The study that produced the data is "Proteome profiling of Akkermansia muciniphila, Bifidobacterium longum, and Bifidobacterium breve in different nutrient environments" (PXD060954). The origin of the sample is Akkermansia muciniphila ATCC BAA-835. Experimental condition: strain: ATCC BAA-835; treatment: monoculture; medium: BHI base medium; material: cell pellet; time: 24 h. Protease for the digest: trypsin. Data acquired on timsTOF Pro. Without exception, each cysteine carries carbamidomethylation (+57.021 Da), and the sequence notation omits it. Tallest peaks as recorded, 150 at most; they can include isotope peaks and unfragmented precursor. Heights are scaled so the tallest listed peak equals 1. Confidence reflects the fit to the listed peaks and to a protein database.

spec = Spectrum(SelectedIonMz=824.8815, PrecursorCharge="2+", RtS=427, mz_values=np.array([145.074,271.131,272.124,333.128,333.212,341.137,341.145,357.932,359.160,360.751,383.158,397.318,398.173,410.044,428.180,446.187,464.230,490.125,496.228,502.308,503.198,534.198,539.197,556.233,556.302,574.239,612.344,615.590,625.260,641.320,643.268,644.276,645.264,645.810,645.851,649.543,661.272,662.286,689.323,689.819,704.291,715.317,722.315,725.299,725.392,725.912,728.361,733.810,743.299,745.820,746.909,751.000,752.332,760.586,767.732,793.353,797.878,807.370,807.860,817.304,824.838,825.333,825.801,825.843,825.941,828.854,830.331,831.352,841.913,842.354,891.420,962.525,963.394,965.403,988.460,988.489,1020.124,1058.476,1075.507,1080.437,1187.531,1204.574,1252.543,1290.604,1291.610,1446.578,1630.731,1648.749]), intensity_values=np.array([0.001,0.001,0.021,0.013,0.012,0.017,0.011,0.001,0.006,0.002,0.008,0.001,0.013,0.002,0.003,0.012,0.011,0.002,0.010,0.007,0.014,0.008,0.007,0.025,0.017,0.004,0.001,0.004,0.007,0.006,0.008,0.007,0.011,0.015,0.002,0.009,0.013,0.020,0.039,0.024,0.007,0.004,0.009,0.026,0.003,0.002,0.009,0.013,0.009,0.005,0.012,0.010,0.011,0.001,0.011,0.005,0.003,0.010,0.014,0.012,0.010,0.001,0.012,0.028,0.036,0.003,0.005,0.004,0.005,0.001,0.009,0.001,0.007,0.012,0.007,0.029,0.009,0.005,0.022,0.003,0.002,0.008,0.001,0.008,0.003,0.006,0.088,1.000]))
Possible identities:
- EAASSQSPYSGNHSVK, 0.90
Mass error: -0.3 ppm
Bond coverage: 8 of 15
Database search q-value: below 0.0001
Precursor neutral mass: 1647.748 Da
Order taken from the database: E1-A3, S10-H13, S14-K16
Fragment assignments: y_3+ at 333.212; y_7+ at 728.361; y_8+ at 891.420; y_9+ at 988.489; y_10+ at 1075.507; y_12+ at 1290.604; y_12++ at 645.810; y_13++ at 689.323; b_3+ at 272.124; b_4+ at 359.160; b_5+ at 446.187; b_6+ at 574.239; b_7+ at 661.272; y_10-NH3+ at 1058.476; b_4-H2O+ at 341.145; b_5-H2O+ at 428.180; b_6-H2O+ at 556.233; b_7-H2O+ at 643.268; p+ at 1648.749; y_13++ isotope at 689.819; y_12+ isotope at 1291.610